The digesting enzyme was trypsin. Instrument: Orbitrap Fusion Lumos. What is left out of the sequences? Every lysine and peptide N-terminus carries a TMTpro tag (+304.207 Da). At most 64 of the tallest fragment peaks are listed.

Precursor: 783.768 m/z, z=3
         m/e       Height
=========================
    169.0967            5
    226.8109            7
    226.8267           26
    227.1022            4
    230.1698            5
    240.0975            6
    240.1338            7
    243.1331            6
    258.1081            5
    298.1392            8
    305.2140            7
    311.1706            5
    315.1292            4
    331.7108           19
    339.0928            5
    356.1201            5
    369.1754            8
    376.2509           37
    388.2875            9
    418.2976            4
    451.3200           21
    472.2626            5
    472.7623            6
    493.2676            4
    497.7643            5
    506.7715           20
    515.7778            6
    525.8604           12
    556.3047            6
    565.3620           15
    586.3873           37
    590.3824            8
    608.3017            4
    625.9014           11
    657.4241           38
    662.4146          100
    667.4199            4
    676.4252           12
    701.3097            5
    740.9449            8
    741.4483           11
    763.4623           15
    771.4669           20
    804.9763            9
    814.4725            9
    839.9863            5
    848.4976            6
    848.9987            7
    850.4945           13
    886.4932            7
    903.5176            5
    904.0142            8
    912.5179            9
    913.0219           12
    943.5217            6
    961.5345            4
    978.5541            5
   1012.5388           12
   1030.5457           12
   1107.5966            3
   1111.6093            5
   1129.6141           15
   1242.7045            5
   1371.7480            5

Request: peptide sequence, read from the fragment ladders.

The 3+ precursor at m/z 783.768 corresponds to a neutral mass of 2348.282 Da.

y ladder (C-terminus first), start = water + proton (19.018):
y1 451.3200: +432.3022 = K(+304.21)
y2 565.3620: +114.0420 = N
y3 662.4146: +97.0526 = P
y4 763.4623: +101.0477 = T
y5 850.4945: +87.0322 = S
y6 978.5541: +128.0596 = Q
y7 1107.5966: +129.0425 = E
Gap from the last y ion to MH+: 1241.69 = a stretch of undetermined residues

Take a proton (1.007) as the start and read the b series from the N-terminus:
b1 376.2509: +375.2436 = A with the terminal +304.21
b3 586.3873: +210.1364 = tentatively L/I + P, order unknown
b4 657.4241: +71.0368 = A
b5 771.4669: +114.0428 = N
b6 886.4932: +115.0263 = tentatively D
b7 943.5217: +57.0285 = G
b8 1030.5457: +87.0240 = S
b9 1129.6141: +99.0684 = V
b10 1242.7045: +113.0904 = L/I
b11 1371.7480: +129.0435 = E

That gives A[gap 210.1364]AN[gap 115.0263]GSVLEQSTPNK; these steps do not settle the rest. I and L are not distinguished.

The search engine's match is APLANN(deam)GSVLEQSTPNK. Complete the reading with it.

Gap 210.1364 -> PL (210.137)
Gap 115.0263 -> N(deam) (115.027)
Calculated mass 2348.283 Da; observed 2348.282 Da.

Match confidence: very high
Labelled peaks: 451.3200 -> y_1 | 565.3620 -> y_2 | 662.4146 -> y_3 | 331.7108 -> y_3²⁺ | 763.4623 -> y_4 | 850.4945 -> y_5 | 978.5541 -> y_6 | 1107.5966 -> y_7 | 376.2509 -> b_1 | 586.3873 -> b_3 | 657.4241 -> b_4 | 771.4669 -> b_5 | 886.4932 -> b_6 | 943.5217 -> b_7 | 1030.5457 -> b_8 | 1129.6141 -> b_9 | 1242.7045 -> b_10 | 1371.7480 -> b_11 | 961.5345 -> y_6-NH3 | 1012.5388 -> b_8-H2O | 1111.6093 -> b_9-H2O | 240.0975 -> int EQ-H2O | 243.1331 -> int LE | 258.1081 -> int EQ | 305.2140 -> whole tag